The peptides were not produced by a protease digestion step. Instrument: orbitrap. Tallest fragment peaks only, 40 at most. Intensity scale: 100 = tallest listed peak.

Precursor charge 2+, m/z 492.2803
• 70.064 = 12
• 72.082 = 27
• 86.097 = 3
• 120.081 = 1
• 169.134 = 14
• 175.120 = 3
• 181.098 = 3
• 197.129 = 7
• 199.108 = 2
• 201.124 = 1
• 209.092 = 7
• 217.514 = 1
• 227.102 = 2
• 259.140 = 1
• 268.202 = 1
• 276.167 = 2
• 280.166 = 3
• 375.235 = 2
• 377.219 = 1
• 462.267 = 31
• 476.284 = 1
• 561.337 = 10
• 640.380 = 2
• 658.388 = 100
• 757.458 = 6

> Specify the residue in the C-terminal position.
Arginine (R)

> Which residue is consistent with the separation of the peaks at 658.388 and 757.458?
The spacing comes out at 99.070. That corresponds to valine (V), residue mass 99.068.

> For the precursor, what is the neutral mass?
Neutral mass: 982.546 Da; formula: (m/z − 1.00728) × 2.

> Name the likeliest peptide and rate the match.
EPVPVSVTR (99%)

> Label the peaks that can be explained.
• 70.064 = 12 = P immonium
• 72.082 = 27 = V immonium
• 86.097 = 3 = unassigned
• 120.081 = 1 = unassigned
• 169.134 = 14 = internal-PV-28
• 175.120 = 3 = y(1)
• 181.098 = 3 = unassigned
• 197.129 = 7 = internal-PV
• 199.108 = 2 = a(2)
• 201.124 = 1 = internal-VT
• 209.092 = 7 = b(2)-18
• 217.514 = 1 = unassigned
• 227.102 = 2 = b(2)
• 259.140 = 1 = y(2)-17
• 268.202 = 1 = unassigned
• 276.167 = 2 = y(2)
• 280.166 = 3 = unassigned
• 375.235 = 2 = y(3)
• 377.219 = 1 = unassigned
• 462.267 = 31 = y(4)
• 476.284 = 1 = unassigned
• 561.337 = 10 = y(5)
• 640.380 = 2 = y(6)-18
• 658.388 = 100 = y(6)
• 757.458 = 6 = y(7)

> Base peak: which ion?
m/z 658.388 is assigned as y(6), that is, the last 6 residues (PVSVTR), charge 1+.

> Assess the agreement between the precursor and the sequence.
That is an error of +1.3 ppm, since the calculated m/z is 492.2796.